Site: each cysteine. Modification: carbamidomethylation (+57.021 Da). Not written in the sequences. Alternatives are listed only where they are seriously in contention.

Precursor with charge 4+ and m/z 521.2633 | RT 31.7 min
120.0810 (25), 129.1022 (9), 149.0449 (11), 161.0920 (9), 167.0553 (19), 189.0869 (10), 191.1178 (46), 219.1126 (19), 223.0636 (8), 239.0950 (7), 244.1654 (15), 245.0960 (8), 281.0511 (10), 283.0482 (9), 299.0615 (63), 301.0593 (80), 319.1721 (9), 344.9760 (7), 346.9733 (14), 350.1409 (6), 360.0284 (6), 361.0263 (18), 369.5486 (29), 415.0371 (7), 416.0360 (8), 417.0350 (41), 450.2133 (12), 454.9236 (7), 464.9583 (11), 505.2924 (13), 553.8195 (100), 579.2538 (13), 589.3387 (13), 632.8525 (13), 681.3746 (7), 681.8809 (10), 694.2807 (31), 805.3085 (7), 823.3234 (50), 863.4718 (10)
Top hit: TSPM(+15.99)SSGGPSAPGLRPPASSPK (0.90)
Modifications: oxidation on M4; Molecular formula: C87H144N26O31S; Calculated mass: 2081.0212 Da; Precursor mass error: +1.4 ppm; Share of listed intensity explained: 29%; Protein match: Sex comb on midleg-like protein 4 (SCML4, Q8N228); Protein positions: 292-313; Taxon: Homo sapiens; Measured neutral mass: 2081.024 Da; Residues whose order the peaks leave open: T1-S2, P3-G8, G13-S20, P21-K22
Peak annotations:
ion	m/z
y2	244.1654
y10²⁺	505.2924
y11²⁺	553.8195
y11³⁺	369.5486
y12²⁺	589.3387
y13²⁺	632.8525
y14²⁺	681.3746
b2	189.0869
y1-H2O	129.1022
a2	161.0920
y14²⁺ 13C	681.8809

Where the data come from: This sample is of Homo sapiens origin. The peptides come from proteins digested with trypsin. The fragments were produced by HCD.